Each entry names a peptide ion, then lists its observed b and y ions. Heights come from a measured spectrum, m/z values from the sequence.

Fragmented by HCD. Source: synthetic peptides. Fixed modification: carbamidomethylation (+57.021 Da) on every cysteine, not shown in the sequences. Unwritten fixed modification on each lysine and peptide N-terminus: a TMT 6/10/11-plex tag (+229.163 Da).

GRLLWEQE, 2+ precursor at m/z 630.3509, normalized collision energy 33
148.060;9 "y1" / 276.119;18 "y2" /
335.234;9 "b4^2" / 405.162;5 "y3" /
428.274;15 "b5^2" / 443.293;5 "b2" /
492.795;100 "b6^2" / 556.824;80 "b7^2" /
591.241;4 "y4" / 669.461;9 "b4" /
855.540;7 "b5" / 984.583;15 "b6" /
1112.641;3 "b7"

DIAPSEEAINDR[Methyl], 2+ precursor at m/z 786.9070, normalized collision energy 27
189.135;100 "y1" / 304.162;6 "y2" /
345.197;67 "b1" / 418.204;3 "y3" /
458.281;50 "b2" / 522.751;2 "y9^2" /
529.318;89 "b3" / 531.289;2 "y4" /
602.326;17 "y5" / 626.371;2 "b4" /
713.403;3 "b5" / 731.368;8 "y6" /
842.446;7 "b6" / 947.443;1 "y8" /
971.488;8 "b7" / 1042.525;5 "b8" /
1044.496;26 "y9" / 1115.533;13 "y10" /
1155.609;4 "b9" / 1228.617;10 "y11" /
1384.679;13 "b11"

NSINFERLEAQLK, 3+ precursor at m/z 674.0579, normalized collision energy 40
344.213;41 "b1" / 376.276;100 "y1" /
431.245;55 "b2" / 489.360;58 "y2" /
543.845;26 "y7^2" / 544.329;53 "b3" /
545.796;24 "b7^2" / 608.367;5 "y8^2" /
617.418;30 "y3" / 658.372;85 "b4" /
666.859;19 "b9^2" / 681.901;8 "y9^2" /
688.456;57 "y4" / 702.378;9 "b10^2" /
738.922;12 "y10^2" / 766.407;33 "b11^2" /
795.464;12 "y11^2" / 805.441;32 "b5" /
817.498;36 "y5" / 822.949;9 "b12^2" /
838.980;21 "y12^2" / 930.582;36 "y6" /
934.483;41 "b6" / 1090.584;3 "b7" /
1332.711;5 "b9" / 1403.748;5 "b10" /
1476.837;3 "y10" / 1531.807;4 "b11"